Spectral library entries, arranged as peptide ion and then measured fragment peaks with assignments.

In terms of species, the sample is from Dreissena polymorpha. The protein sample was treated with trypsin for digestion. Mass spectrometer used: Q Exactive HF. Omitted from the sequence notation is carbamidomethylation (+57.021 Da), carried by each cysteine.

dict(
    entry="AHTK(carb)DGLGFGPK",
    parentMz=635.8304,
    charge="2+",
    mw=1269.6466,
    mzs=[101.071, 102.055, 110.072, 119.082, 120.081, 127.087, 129.102, 130.086, 136.075, 136.087, 147.113, 155.081, 164.082, 166.061, 175.119, 181.109, 192.077, 203.048, 209.103, 219.150, 226.155, 230.114, 230.150, 239.113, 239.149, 240.134, 244.166, 248.114, 248.160, 292.139, 301.187, 310.151, 448.257, 505.278, 508.310, 553.286, 569.807, 578.811, 579.306, 582.794, 591.305, 591.808, 596.810, 605.323, 614.329, 618.311, 627.322, 675.384, 679.350, 690.361, 719.375, 776.397, 781.400, 790.411, 824.402, 900.490, 918.508, 944.482, 961.509, 1001.541, 1019.550, 1027.516, 1045.536, 1062.555],
    intensities=[4, 2, 37, 6, 9, 7, 41, 8, 6, 7, 12, 4, 3, 13, 7, 24, 25, 3, 100, 1, 7, 7, 1, 6, 1, 4, 16, 5, 3, 6, 19, 11, 8, 12, 3, 1, 10, 7, 4, 4, 2, 5, 6, 12, 11, 8, 5, 17, 3, 3, 2, 1, 1, 15, 3, 1, 17, 6, 1, 8, 30, 2, 14, 4],
    ann=["", "", "immonium H", "", "immonium F", "internal-GP-CO", "y1-H2O", "y1-NH3", "", "", "y1", "internal-GP", "", "", "", "a2", "", "", "b2", "", "y2-H2O", "", "", "internal-HT", "", "", "y2", "", "", "b3-H2O", "y3", "b3", "y4", "y5", "", "", "", "", "", "", "y11-H2O++", "", "", "", "", "", "p-NH3++", "y7", "", "", "", "", "", "y8", "", "", "", "y9-NH3", "y9", "", "", "", "y10-NH3", "y10"]
)
Reliability: fairly confident, 90%